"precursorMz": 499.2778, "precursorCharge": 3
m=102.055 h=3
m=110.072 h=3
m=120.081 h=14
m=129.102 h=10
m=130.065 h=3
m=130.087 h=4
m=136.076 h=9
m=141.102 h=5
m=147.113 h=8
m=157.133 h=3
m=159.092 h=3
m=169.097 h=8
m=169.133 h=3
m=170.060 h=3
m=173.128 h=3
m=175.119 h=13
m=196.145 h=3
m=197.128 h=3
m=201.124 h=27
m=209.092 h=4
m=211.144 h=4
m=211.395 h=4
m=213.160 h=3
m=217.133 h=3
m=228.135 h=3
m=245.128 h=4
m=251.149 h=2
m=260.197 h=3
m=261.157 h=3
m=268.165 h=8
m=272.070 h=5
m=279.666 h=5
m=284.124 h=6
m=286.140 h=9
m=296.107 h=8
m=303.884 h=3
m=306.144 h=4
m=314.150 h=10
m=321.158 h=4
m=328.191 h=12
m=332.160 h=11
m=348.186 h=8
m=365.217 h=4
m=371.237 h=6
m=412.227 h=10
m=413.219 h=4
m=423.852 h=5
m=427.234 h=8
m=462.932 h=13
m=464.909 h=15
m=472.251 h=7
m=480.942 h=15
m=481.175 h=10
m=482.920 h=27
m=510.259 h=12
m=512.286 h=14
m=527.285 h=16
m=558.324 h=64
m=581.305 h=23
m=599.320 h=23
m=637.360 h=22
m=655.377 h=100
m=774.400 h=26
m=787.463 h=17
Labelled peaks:
| m/z | ion |
|---|---|
| 147.113 | y1 |
| 261.157 | y2 |
| 348.186 | y3 |
| 558.324 | y5 |
| 279.666 | y5++ |
| 655.377 | y6 |
| 328.191 | y6++ |
| 169.097 | b2 |
| 268.165 | b3 |
| 365.217 | b4 |
| 512.286 | b5 |
| 599.320 | b6 |
| 129.102 | y1-H2O |
| 130.087 | y1-NH3 |
| 637.360 | y6-H2O |
| 581.305 | b6-H2O |
| 141.102 | a2 |
| 169.133 | internal-VP-CO |
| 173.128 | internal-SI-CO |
| 197.128 | internal-VP |
| 201.124 | internal-SI |
| 211.144 | internal-PL |
| 217.133 | internal-PF-CO |
| 245.128 | internal-PF |
| 314.150 | internal-PFS-H2O |
| 332.160 | internal-PFS |
| 102.055 | imm E |
| 120.081 | imm F |
What it could be: {"PAVPFSIEPPLSNK": "99%"}
Formula: C70H110N16O20; Calculated monoisotopic mass: 1494.8082 Da; Backbone bonds with an ion: 10 of 13; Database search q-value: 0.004; From protein: pyruvate decarboxylase (PPAR00522_LOCUS19080, A0A7S0VED7); Location: 183-196

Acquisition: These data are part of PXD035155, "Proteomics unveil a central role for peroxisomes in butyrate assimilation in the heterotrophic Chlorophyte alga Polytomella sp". organism=Polytomella sp. SAG 198.80. The sample: strain: SAG 198.80; material: cells; medium: HBP medium with butyrate (1 gC/L); time: exponential growth phase. Enzyme used for proteolysis: trypsin. Mass spectrometer: Q Exactive HF.